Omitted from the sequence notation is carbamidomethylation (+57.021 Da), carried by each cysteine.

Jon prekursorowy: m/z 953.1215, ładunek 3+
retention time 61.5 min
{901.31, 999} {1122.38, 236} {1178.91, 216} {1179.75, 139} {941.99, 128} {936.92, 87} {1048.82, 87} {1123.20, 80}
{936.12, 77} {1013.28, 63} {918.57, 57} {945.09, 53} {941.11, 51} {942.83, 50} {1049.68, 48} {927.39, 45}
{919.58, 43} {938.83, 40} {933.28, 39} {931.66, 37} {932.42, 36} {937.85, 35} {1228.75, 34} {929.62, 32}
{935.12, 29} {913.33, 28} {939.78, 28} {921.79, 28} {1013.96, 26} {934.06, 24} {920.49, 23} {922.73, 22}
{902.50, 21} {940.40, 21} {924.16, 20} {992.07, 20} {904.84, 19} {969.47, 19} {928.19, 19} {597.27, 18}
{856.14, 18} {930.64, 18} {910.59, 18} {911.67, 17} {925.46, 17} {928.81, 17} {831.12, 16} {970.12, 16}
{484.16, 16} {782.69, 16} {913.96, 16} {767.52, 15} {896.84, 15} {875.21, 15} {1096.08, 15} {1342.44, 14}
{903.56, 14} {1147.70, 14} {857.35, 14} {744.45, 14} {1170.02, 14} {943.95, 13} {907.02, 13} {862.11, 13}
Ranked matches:
- EGDTVIFASDDEQDRILWVQAMYR (prob. 0.90)
Chemical formula: C125H189N33O42S; Calculated monoisotopic mass: 2856.3389 Da; Error: +1.3 ppm; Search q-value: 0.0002; Precursor neutral mass: 2856.343 Da
Peak assignments: 1013.28 y16++; 1048.82 y17++; 1178.91 y19++; 1122.38 y18++ or a11

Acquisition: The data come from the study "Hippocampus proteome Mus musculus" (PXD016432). Species sampled: Mus musculus. The protease used was trypsin. These are CID spectra acquired on Orbitrap Fusion ETD. Fragments were measured at unit resolution, so match them within 0.5 m/z.